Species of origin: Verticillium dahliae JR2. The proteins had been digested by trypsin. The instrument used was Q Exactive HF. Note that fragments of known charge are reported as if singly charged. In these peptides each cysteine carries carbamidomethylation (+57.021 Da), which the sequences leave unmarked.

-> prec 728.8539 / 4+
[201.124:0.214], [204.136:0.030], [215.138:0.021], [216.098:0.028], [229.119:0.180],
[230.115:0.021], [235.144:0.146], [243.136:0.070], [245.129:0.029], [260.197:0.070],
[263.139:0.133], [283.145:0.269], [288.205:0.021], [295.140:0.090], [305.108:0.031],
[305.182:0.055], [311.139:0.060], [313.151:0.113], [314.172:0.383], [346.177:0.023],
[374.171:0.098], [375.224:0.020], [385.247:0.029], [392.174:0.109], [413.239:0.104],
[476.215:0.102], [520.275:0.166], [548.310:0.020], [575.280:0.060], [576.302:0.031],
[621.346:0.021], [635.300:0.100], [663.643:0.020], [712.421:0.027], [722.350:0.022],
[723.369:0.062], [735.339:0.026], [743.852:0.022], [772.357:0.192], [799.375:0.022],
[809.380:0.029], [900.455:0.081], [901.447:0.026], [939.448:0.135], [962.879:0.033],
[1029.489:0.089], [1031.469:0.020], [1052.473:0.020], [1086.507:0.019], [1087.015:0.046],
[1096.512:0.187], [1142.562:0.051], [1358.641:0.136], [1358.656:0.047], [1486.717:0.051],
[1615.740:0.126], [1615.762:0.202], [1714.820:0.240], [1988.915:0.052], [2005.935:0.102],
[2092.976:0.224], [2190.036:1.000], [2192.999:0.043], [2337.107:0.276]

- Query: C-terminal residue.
  Lysine, i.e. K.

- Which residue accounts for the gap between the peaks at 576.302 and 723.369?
  For a gap of 147.067, the match is phenylalanine (F), with residue mass 147.068.

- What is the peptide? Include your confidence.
  1. AIEVYFPSQYVEQSELEKHDGASTGK - high

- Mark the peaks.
  201.124 internal-EV-CO | 204.136 y2 | 215.138 internal-IE-CO | 216.098 internal-SQ | 229.119 internal-EV | 235.144 internal-VY-CO | 243.136 internal-IE | 245.129 internal-FP | 263.139 internal-VY | 283.145 internal-YF-CO | 295.140 internal-PSQ-H2O | 305.182 y3 | 311.139 internal-YF | 313.151 internal-PSQ | 314.172 b3 | 385.247 a4 | 413.239 b4 | 476.215 internal-PSQY | 520.275 y6 | 548.310 a5 | 575.280 internal-PSQYV | 576.302 b5 | 635.300 y7 | 723.369 b6 | 735.339 y14-NH3++ | 743.852 y14++ | 772.357 y8 | 799.375 y15-H2O++ | 900.455 y9 | 939.448 y17++ | 1029.489 y10 | 1086.507 y20-H2O++ | 1087.015 y20-NH3++ | 1358.656 y13 | 1486.717 y14 | 1615.762 y15 | 1714.820 y16 | 1988.915 y18-NH3 | 2005.935 y18 | 2092.976 y19 | 2190.036 y20 | 2337.107 y21

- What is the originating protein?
  Hydroxymethylglutaryl-CoA synthase (VDGE_10091, A0A444RLL0), residues 52 to 77 (shared; other genes: 1).